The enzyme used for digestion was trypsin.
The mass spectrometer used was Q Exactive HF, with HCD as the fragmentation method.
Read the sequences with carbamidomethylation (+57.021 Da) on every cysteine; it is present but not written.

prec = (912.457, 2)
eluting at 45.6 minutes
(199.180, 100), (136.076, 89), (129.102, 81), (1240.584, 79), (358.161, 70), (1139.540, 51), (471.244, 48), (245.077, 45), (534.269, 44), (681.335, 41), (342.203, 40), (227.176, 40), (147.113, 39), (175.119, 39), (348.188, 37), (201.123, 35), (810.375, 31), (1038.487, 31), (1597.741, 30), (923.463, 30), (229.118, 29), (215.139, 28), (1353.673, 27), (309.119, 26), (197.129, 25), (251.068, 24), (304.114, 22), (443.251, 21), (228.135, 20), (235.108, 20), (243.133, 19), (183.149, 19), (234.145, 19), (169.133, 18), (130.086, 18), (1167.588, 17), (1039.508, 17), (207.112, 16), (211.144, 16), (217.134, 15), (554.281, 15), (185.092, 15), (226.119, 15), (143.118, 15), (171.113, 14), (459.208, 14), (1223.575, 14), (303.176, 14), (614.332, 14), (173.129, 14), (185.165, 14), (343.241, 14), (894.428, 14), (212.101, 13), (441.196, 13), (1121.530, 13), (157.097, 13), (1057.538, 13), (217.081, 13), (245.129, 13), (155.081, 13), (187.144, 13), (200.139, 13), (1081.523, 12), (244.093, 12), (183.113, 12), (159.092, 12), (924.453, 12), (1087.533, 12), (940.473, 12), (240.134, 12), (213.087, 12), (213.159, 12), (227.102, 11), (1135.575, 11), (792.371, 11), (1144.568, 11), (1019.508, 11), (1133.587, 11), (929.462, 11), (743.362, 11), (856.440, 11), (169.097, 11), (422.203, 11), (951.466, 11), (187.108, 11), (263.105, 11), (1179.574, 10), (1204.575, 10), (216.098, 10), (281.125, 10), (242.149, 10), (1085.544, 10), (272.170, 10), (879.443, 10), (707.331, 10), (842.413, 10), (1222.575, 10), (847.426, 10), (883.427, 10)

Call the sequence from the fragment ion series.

With a charge of 2+, the precursor at m/z 912.457 amounts to 1822.899 Da as a neutral molecule.

y ladder, read from the C-terminal end, beginning with water plus a proton (19.018):
y1 147.113: +128.095 = K
y2 234.145: +87.032 = S
y3 348.188: +114.043 = N
y4 534.269: +186.081 = W
y5 681.335: +147.066 = F
y6 810.375: +129.040 = E
y7 923.463: +113.088 = L/I
y8 1038.487: +115.024 = D
y9 1139.540: +101.053 = T
y10 1240.584: +101.044 = T
y11 1353.673: +113.089 = L/I
y13 1597.741: +244.068 = a gap consistent with D + E
Intact peptide (MH+) less the final y ion: 226.17 = possibly L/I + L/I

b ions in order from the N-terminus, measured from a proton (1.007):
b2 227.176: +226.169 = possibly L/I + L/I
b3 342.203: +115.027 = D
b4 471.244: +129.041 = E

Result: [gap 226.169]DELTTDLEFWNSK, incomplete where a mass is shown. Mass does not tell L from I, so L stands for either.

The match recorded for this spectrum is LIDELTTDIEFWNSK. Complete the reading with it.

LI accounts for the 226.169 gap (calc. 226.168).
Peptide mass: 1822.899 Da (calculated).

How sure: 99%
Peaks accounted for:
y1-H2O	129.10
y1-NH3	130.09
y1	147.11
imm W	159.09
a2	199.18
b2	227.18
y2	234.15
b3	342.20
y3	348.19
internal-IDE	358.16
a4	443.25
internal-DELT	459.21
b4	471.24
y4	534.27
y5	681.34
y6-H2O	792.37
y6	810.38
y7	923.46
y8	1038.49
y9-H2O	1121.53
y9	1139.54
y10-H2O	1222.58
y10-H2O M+1	1223.58
y10	1240.58
y11	1353.67
y13	1597.74